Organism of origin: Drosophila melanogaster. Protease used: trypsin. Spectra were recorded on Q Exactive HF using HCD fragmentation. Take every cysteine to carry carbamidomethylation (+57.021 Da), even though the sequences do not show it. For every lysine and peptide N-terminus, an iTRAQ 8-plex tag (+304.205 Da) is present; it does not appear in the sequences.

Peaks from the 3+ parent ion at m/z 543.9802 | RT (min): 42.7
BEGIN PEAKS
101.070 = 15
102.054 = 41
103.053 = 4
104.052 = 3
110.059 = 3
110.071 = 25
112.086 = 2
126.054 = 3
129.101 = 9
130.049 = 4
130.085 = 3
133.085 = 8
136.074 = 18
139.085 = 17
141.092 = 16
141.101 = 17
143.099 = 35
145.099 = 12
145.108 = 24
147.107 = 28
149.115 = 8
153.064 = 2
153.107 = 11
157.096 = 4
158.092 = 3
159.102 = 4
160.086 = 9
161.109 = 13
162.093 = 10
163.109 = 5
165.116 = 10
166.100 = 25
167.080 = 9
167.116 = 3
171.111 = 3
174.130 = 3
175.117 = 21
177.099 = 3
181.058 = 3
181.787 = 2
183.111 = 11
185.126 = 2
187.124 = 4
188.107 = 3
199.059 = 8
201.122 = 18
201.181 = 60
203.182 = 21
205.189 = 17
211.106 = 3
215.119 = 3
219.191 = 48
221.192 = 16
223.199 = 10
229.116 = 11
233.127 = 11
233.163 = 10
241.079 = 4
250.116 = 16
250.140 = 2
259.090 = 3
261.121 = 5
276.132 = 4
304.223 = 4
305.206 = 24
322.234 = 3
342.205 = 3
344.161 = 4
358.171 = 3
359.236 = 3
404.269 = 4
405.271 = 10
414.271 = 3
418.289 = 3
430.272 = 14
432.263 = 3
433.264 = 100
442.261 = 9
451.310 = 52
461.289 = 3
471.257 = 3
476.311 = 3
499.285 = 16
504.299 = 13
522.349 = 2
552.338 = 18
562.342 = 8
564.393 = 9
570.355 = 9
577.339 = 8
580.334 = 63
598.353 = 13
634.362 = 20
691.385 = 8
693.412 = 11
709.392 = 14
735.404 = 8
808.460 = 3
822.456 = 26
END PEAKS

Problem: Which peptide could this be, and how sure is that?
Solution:
1. QFIEVEEK (confident, 99%)

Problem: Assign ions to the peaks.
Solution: 433.264 b1, 580.334 b2, 451.310 y1, 102.054 E immonium, 822.456 b4, 305.206 intact tag, 552.338 a2, 101.070 Q immonium, 709.392 y3, 693.412 b3, 405.271 a1, 562.342 y2-H2O, 691.385 y3-H2O, 808.460 y4

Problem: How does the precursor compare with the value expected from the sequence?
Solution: Expected m/z 543.9818; deviation -2.9 ppm.

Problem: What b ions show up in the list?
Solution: b1, b2, b3 and b4.

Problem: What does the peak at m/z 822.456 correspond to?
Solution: m/z 822.456 = b4; the first 4 residues (QFIE), charge 1+.

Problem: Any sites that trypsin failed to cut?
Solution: It has none.